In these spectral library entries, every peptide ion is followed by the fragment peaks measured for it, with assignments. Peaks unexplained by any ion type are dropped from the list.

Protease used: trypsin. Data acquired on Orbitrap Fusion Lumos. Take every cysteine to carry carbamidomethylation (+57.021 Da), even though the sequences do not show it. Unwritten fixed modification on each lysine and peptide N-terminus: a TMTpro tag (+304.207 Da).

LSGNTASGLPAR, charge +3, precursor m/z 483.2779
175.119	13 [y1]
305.215	13 [tag ion]
326.181	33 [y3-17]
343.208	37 [y3]
418.298	40 [b1]
487.320	11 [b2-18]
505.330	22 [b2]
513.313	31 [y5]
544.340	4 [b3-18]
562.351	37 [b3]
600.345	100 [y6]
648.399	6 [a4]
653.372	6 [y7-18]
671.383	19 [y7]
676.395	39 [b4]
759.429	15 [b5-18]
777.446	4 [b5]
ID confidence: confident, 99%

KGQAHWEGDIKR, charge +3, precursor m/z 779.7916
175.119	34 [y1]
305.215	15 [tag ion]
360.756	33 [y3^2]
446.780	19 [y5^2]
461.802	10 [b3^2]
497.320	12 [b4^2]
565.849	45 [b5^2]
720.505	60 [y3]
723.412	20 [b7^2]
737.520	17 [b1]
773.789	27 [precursor-18^3]
774.118	100 [precursor-17^3]
800.929	9 [y11^2]
809.433	12 [b9^2]
892.552	28 [y5]
1207.674	48 [y7]
1344.740	20 [y8]
1445.814	17 [b7]
1600.851	13 [y11]
ID confidence: confident, 99%

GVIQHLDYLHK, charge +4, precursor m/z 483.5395
110.071	70 [imm(H)]
136.076	8 [imm(Y)]
223.155	6 [int(HL-28)]
251.150	8 [int(HL)]
294.693	38 [y2^2]
305.214	11 [tag ion]
351.236	8 [y3^2]
362.236	27 [b1]
366.177	8 [int(HLD)]
410.571	7 [y7^3]
433.309	21 [a2]
451.320	100 [y1]
461.304	86 [b2]
476.799	8 [b6^2]
490.281	11 [y5^2]
525.799	12 [b7-17^2]
534.312	60 [b7^2]
546.821	14 [y6^2]
574.388	38 [b3]
588.379	41 [y2]
615.351	16 [y7^2]
615.845	19 [b8^2]
670.870	7 [y8-17^2]
701.461	8 [y3]
702.447	45 [b4]
735.923	3 [y9^2]
864.524	4 [y4]
979.553	5 [y5]
1092.643	4 [y6]
ID confidence: confident, 99%